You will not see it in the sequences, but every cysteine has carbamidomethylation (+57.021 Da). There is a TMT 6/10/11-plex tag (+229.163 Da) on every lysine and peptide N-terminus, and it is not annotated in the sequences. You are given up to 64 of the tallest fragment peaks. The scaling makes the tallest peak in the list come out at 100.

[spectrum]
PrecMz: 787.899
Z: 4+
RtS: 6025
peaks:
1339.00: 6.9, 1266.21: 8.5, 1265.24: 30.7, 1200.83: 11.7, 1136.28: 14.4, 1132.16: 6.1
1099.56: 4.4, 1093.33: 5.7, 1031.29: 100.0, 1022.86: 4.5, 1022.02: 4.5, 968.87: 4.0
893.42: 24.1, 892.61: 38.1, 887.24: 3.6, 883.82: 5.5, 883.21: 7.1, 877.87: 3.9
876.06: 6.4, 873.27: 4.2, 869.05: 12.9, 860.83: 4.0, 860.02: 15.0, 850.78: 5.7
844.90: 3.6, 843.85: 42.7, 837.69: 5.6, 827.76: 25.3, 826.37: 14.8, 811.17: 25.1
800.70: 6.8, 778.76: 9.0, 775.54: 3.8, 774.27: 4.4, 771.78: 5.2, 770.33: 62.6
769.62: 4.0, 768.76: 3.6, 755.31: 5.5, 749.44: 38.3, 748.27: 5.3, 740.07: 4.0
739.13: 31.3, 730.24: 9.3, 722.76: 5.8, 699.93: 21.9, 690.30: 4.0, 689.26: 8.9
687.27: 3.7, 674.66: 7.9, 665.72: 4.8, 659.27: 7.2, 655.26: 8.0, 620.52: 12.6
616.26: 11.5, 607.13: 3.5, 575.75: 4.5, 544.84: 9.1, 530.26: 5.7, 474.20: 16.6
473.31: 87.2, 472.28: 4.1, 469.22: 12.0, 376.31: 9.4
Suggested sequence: EQEPIGTDLDAVRT[+79.9663]PEPLEEFPK
Confidence in the match: 0.98
Elemental formula: C131[13C]8H221N30[15N]2O48P | Calculated monoisotopic mass: 3147.5783 Da | Explained intensity: 50% | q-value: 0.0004 | From protein: Myb-related protein B (MYBL2, P10244) | Residues: 253-275 | Taxon: Homo sapiens
Assignments: b16++ = 1031.29 | y2+ = 473.31 | y4+ = 749.44 | b20++ = 1265.24 | b13++ = 827.76 | b11++ = 699.93 | y2+ iso1 = 474.20 | b5+ or y11++ = 826.37 | b18++ = 1136.28 | b14-H3PO4++ = 869.05 | y3+ = 620.52 | b2-H2O+ = 469.22 | b19++ = 1200.83 | b3+ = 616.26 | y1+ = 376.31 | y7++ = 544.84 | y12++ = 876.06 | b16-H2O++ = 1022.02 | b8+ = 1099.56

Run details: The sample was taken from Homo sapiens. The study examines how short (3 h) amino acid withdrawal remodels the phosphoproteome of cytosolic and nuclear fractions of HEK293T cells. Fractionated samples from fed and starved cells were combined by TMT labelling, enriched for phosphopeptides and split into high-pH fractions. Sample details: strain: HEK293T; material: cells; extract: phosphopeptide enrichment (Fe-NTA); fraction: 3. The digesting enzyme was trypsin. The instrument was Orbitrap Fusion Lumos, and the fragmentation method was CID. Expect fragment mass errors of up to 0.5 m/z.